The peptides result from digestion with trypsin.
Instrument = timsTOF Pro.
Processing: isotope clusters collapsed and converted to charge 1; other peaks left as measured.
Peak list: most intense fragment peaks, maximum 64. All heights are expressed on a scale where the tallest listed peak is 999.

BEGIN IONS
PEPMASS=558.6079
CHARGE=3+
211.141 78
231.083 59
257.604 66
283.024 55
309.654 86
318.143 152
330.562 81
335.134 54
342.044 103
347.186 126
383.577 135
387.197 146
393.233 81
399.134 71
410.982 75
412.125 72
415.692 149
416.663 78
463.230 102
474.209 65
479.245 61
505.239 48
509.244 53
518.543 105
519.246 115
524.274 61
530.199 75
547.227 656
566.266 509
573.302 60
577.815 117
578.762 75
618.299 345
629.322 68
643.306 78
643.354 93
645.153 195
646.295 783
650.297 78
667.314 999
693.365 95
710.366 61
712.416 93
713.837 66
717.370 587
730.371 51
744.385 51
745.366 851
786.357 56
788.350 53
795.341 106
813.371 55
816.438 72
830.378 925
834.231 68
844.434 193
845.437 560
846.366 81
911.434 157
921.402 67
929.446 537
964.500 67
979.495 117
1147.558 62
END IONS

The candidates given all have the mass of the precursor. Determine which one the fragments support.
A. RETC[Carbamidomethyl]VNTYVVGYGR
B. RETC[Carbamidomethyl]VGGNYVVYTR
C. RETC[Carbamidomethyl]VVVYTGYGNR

Final answer: C, RETC[Carbamidomethyl]VVVYTGYGNR.

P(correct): 99%
Assigned peaks: int(YGN) 335.134 | b3 387.197 | y7++ 415.692 | y4 509.244 | b4-NH3 530.199 | b4 547.227 | y5 566.266 | a5 618.299 | b5 646.295 | y6 667.314 | a6 717.370 | b6 745.366 | a7 816.438 | y7 830.378 | b7 844.434 | y8-H2O 911.434 | y8 929.446 | b10-H2O 1147.558